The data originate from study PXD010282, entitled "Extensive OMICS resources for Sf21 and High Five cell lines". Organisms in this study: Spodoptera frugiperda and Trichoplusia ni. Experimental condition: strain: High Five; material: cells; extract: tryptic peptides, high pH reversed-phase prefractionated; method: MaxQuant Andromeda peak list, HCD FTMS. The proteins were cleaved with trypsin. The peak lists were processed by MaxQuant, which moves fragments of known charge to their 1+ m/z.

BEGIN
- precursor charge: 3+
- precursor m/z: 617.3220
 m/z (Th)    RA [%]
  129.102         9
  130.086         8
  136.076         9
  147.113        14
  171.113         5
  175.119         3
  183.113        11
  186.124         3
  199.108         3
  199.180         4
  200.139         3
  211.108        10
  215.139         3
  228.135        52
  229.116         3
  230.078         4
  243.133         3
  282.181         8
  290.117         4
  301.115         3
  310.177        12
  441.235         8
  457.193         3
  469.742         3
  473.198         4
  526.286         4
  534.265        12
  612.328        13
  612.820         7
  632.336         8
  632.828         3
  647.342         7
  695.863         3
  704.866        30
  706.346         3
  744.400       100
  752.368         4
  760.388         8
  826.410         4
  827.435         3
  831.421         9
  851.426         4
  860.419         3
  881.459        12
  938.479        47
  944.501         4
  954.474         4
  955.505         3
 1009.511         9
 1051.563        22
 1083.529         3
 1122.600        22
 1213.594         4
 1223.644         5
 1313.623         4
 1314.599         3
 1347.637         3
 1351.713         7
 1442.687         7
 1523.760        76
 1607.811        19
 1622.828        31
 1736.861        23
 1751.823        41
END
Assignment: LNVN[Deamidated]GGATALGHPLGASGSR
Estimated probability: 0.98
Alternative assignments: none in contention
Modified residues: deamidation on N4 | Precursor error: -0.0 ppm | Cleavages seen: 14 of 19 | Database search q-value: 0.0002 | Precursor neutral mass: 1848.944 Da | Residues the ladder does not order: G6-A7, G15-S19
Fragment ions: LG internal at 171.113 | y1 at 175.119 | a2 at 200.139 | b2-17 at 211.108 | b2 at 228.135 | N[Deamidated]GG internal at 230.078 | N[Deamidated]GGA internal at 301.115 | b3-17 at 310.177 | y9^2 at 441.235 | y10^2 at 469.742 | y11^2 at 526.286 | y6 at 534.265 | y13^2 at 612.328 | y7 at 647.342 | y16-18^2 at 695.863 | y16^2 at 704.866 | y8 at 744.400 | y19-17^2 at 860.419 | y9 at 881.459 | y10 at 938.479 | y11 at 1051.563 | y12 at 1122.600 | y13 at 1223.644 | y15 at 1351.713 | y17 at 1523.760 | y18 at 1622.828 | y19 at 1736.861